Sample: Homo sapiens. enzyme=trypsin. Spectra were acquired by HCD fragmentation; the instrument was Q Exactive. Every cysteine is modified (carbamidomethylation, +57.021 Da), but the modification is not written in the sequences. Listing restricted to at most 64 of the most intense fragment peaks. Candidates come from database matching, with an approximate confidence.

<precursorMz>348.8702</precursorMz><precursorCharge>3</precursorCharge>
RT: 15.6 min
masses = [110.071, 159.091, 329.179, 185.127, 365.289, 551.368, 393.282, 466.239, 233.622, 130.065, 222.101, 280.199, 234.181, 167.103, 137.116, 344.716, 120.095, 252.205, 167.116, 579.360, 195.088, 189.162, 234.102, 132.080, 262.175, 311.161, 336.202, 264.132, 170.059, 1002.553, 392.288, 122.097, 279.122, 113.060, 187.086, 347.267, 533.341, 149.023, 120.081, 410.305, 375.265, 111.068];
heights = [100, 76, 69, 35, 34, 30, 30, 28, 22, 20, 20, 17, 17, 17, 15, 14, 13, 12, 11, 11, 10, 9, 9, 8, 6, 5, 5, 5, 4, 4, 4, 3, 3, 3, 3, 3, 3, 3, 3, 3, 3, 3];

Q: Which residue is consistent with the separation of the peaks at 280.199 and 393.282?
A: The gap equals 113.083 and corresponds to leucine or isoleucine (L/I), which has a residue mass of 113.084.

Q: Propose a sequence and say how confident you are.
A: R(+10)LLWHGSR(+10)
Conf.: 98%

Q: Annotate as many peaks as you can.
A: 110.071 = immonium H, 159.091 = immonium W, 167.116 = y1-H2O, 185.127 = y1, 195.088 = internal HG, 233.622 = y4 2+, 252.205 = a2, 280.199 = b2, 329.179 = y3, 365.289 = a3, 393.282 = b3, 466.239 = y4, 551.368 = a4, 579.360 = b4

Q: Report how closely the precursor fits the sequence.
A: Compared with the calculated m/z (348.8703), the error amounts to -0.4 ppm.

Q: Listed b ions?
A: b2, b3 and b4.